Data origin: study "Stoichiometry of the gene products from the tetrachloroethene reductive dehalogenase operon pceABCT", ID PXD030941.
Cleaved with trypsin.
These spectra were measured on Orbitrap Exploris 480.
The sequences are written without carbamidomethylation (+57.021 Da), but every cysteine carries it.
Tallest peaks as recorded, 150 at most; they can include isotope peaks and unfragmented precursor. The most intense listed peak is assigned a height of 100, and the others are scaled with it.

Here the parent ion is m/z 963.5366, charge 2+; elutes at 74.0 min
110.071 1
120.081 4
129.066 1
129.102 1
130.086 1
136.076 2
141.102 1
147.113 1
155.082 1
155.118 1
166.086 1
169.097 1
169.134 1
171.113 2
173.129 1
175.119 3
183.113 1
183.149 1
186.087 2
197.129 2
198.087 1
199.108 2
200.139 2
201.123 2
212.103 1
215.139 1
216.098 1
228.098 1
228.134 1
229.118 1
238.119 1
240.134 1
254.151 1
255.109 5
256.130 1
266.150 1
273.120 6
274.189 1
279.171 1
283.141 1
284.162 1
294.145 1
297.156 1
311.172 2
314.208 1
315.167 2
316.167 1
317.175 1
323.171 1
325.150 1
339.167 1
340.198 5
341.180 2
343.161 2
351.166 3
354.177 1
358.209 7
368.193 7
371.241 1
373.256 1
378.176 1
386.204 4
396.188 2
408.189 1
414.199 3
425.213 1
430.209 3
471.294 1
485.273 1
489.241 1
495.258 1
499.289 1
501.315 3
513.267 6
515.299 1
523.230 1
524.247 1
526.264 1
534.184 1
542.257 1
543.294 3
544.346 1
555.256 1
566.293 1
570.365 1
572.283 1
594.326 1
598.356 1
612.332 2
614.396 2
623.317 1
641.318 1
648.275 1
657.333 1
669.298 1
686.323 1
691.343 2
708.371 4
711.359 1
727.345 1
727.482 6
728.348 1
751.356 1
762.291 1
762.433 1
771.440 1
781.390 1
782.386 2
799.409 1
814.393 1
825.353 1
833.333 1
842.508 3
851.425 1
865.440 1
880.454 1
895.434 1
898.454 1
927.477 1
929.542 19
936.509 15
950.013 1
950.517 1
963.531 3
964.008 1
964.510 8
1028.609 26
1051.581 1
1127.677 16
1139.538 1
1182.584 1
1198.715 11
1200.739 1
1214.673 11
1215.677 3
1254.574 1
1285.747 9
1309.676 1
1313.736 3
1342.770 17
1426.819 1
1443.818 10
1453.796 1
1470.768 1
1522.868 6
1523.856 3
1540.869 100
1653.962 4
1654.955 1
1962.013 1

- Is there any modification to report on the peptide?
  No reportable modification.

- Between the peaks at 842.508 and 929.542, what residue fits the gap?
  Gap of 87.034 observed, consistent with residue mass 87.032 for serine (S).

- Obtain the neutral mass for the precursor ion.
  Applying (m/z − 1.00728) × 2 yields 1925.059 Da.

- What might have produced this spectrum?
  GAGSLPTGSAVVSDIIQVVR (99%)

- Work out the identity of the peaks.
  y1 = 175.119 | y2 = 274.189 | y3 = 373.256 | y4 = 501.315 | y5 = 614.396 | y6 = 727.482 | y7 = 842.508 | y8 = 929.542 | y9 = 1028.609 | y10 = 1127.677 | y11 = 1198.715 | y12 = 1285.747 | y13 = 1342.770 | y14 = 1443.818 | y15 = 1540.869 | y16 = 1653.962 | b2 = 129.066 | b3 = 186.087 | b4 = 273.120 | b5 = 386.204 | y15-H2O = 1522.868 | y15-NH3²⁺ = 762.433 | b4-H2O = 255.109 | b5-H2O = 368.193 | b7-H2O = 566.293 | b8-H2O = 623.317 | b10-H2O = 781.390 | b11-H2O = 880.454 | a5 = 358.209 | precursor²⁺ = 963.531 | int(AV) = 171.113 | int(SL-CO) = 173.129 | int(SL-H2O) = 183.113 | int(AGS-H2O) = 198.087 | int(PT) = 199.108 | int(QV-CO) = 200.139 | int(SL) = 201.123 | int(AGS) = 216.098 | int(QV) = 228.134 | int(DI) = 229.118 | int(PTG-H2O) = 238.119 | int(PTG) = 256.130 | int(GSAV) = 315.167 | int(PTGS) = 343.161 | int(PTGSA) = 414.199 | int(PTGSAV) = 513.267 | int(GSAV) iso1 = 316.167 | y16 iso1 = 1654.955

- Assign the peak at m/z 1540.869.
  The ion y15 accounts for m/z 1540.869: the last 15 residues (PTGSAVVSDIIQVVR), charge 1+.

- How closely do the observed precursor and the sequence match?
  The m/z calculates to 963.5364, so the error is +0.2 ppm.

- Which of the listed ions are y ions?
  y1, y2, y3, y4, y5, y6, y7, y8, y9, y10, y11, y12, y13, y14, y15 and y16.